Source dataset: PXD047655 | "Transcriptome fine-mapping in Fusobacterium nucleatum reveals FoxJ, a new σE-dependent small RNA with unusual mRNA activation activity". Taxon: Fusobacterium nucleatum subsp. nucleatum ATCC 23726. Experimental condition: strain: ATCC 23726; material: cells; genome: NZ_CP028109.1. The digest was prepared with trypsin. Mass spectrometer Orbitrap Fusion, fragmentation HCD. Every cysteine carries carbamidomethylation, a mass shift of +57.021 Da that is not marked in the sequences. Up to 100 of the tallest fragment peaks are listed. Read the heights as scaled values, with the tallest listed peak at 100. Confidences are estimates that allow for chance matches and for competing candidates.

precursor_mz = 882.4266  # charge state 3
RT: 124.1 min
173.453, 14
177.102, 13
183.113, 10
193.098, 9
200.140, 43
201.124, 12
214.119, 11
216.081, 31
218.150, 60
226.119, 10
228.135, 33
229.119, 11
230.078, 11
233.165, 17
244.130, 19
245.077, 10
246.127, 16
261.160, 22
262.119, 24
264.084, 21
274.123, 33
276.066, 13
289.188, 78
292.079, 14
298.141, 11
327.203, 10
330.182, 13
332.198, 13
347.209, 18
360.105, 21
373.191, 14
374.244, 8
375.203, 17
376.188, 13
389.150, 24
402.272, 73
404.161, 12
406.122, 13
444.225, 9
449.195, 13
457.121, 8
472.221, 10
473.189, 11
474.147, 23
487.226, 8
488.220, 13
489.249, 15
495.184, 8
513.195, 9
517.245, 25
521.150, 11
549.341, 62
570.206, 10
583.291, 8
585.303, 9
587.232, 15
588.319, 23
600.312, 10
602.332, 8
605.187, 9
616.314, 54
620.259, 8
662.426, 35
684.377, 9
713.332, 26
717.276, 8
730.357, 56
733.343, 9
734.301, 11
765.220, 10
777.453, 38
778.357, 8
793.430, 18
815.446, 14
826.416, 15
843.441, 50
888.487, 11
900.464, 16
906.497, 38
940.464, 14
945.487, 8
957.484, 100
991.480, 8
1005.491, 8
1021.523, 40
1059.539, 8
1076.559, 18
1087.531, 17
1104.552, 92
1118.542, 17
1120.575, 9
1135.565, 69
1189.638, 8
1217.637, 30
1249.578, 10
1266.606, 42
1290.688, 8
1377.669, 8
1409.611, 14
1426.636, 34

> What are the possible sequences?
KDCLVNIGGFLCM(ox)NDDDLFLAAK
Assignment confidence: very likely

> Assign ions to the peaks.
218.15	y2
289.19	y3
402.27	y4
549.34	y5
662.43	y6
777.45	y7
244.13	b2
404.16	b3
517.25	b4
616.31	b5
730.36	b6
843.44	b7
900.46	b8
957.48	b9
1104.55	b10
1217.64	b11
1377.67	b12
200.14	y2-H2O
201.12	y2-NH3
226.12	b2-H2O
713.33	b6-NH3
826.42	b7-NH3
940.46	b9-NH3
1087.53	b10-NH3
600.31	b11-H2O^2
489.25	a4
588.32	a5
815.45	a7
1076.56	a10
1189.64	a11
214.12	int(VN)
228.14	int(NI)
229.12	int(DL)
230.08	int(ND)
233.17	int(FL-CO)
246.13	int(CL-CO)
261.16	int(FL)
262.12	int(GGF)
274.12	int(CL)
276.07	int(DC)
327.20	int(LVN)
332.20	int(FLA)
373.19	int(CLV)
374.24	int(LFL)
375.20	int(IGGF)
376.19	int(DLF)
389.15	int(DCL)
488.22	int(DCLV)

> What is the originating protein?
Tyrosine phenol-lyase (tpl, A0A133NYD6), residues 278 to 300.

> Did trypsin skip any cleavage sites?
The sequence shows 1: after K1.

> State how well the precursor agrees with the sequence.
That is an error of +9.2 ppm, since the calculated m/z is 882.4185.

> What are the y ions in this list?
y2, y3, y4, y5, y6 and y7.